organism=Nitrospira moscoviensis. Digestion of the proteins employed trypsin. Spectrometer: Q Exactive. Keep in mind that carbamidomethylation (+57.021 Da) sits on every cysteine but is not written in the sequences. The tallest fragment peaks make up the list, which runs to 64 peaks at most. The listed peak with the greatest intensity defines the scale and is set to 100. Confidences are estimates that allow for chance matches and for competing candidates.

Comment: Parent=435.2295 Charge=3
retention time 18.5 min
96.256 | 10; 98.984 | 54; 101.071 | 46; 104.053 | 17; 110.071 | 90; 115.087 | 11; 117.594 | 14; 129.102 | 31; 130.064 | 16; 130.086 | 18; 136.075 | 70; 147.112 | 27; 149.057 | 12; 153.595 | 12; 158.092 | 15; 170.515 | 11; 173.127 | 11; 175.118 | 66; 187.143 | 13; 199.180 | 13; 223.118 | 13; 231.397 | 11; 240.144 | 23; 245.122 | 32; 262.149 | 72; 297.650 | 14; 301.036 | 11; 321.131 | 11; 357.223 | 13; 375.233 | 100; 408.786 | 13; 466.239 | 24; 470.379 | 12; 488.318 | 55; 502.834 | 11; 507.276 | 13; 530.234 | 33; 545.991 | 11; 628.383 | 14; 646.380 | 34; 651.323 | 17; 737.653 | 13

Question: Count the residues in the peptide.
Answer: 11 amino acid residues.

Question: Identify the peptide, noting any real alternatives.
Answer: M(ox)RPEQGTLISR
Match probability: 0.99

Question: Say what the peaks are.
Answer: 175.12 [y1]; 262.15 [y2]; 375.23 [y3]; 488.32 [y4]; 646.38 [y6]; 530.23 [b4]; 158.09 [y1-NH3]; 245.12 [y2-NH3]; 357.22 [y3-H2O]; 628.38 [y6-H2O]; 240.14 [b2-CH4SO]; 466.24 [b4-CH4SO]; 101.07 [imm Q]; 104.05 [imm M]

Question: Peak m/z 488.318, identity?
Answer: m/z 488.318 = y4; the last 4 residues (LISR), charge 1+.

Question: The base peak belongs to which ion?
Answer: m/z 375.233 is labelled y3, which refers to the last 3 residues (ISR), charge 1+.

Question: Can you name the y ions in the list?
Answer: y1, y2, y3, y4 and y6.